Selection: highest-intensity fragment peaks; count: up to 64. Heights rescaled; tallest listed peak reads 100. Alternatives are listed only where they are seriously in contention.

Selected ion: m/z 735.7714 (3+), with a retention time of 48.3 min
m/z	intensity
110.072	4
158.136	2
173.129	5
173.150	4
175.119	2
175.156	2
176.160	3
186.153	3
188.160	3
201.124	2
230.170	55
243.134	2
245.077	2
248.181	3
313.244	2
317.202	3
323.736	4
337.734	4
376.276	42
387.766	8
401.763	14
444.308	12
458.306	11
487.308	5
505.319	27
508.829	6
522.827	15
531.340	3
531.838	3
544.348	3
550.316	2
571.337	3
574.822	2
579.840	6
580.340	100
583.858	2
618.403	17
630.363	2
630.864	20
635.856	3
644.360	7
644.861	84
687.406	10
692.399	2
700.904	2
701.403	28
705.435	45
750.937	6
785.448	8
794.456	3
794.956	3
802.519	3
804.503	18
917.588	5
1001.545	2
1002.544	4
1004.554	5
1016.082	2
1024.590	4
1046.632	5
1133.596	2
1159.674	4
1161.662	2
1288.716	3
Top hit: (+229.16)-SK(+229.16)QLEDELVSLQ(+0.98)K(+229.16)
ID confidence: 0.99
Modifications: a TMT 6/10/11-plex tag on the N-terminus, a TMT 6/10/11-plex tag on K2, deamidation on Q12 and a TMT 6/10/11-plex tag on K13
Formula: C89[13C]12H172N19[15N]3O31
Theoretical neutral mass: 2204.2872 Da
Intensity explained: 79%
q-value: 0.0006
Protein's organism: Mus musculus
Labelled peaks:
  173.129 internal SL-CO
  201.124 internal SL
  230.170 cleaved tag
  243.134 internal LE
  245.077 internal ED
  317.202 b1
  337.734 b2(2+)
  376.276 y1
  401.763 b3(2+)
  458.306 b4(2+)
  487.308 y2-H2O
  505.319 y2
  522.827 b5(2+)
  571.337 b6-H2O(2+)
  580.340 b6(2+)
  618.403 y3
  635.856 b7-H2O(2+)
  644.861 b7(2+)
  692.399 b8-H2O(2+)
  701.403 b8(2+)
  705.435 y4
  750.937 b9(2+)
  785.448 b10-H2O(2+)
  794.456 b10(2+)
  794.956 b10(2+)+i
  802.519 b3
  804.503 y5
  917.588 y6
  1046.632 y7
  1159.674 b6
  1161.662 y8
  1288.716 b7

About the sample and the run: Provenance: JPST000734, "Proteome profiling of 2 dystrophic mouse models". Biological source: Mus musculus. Conditions of this sample: strain: C57BL/6 background; material: tibialis anterior muscle; health: mixed: healthy and Duchenne muscular dystrophy models; multiplexed genotypes: wild type, mdx, mdx52 (3 mice each); fraction: IEF fraction 49. The proteins underwent trypsin digestion. For these measurements the instrument was Q Exactive and fragmentation was done by HCD.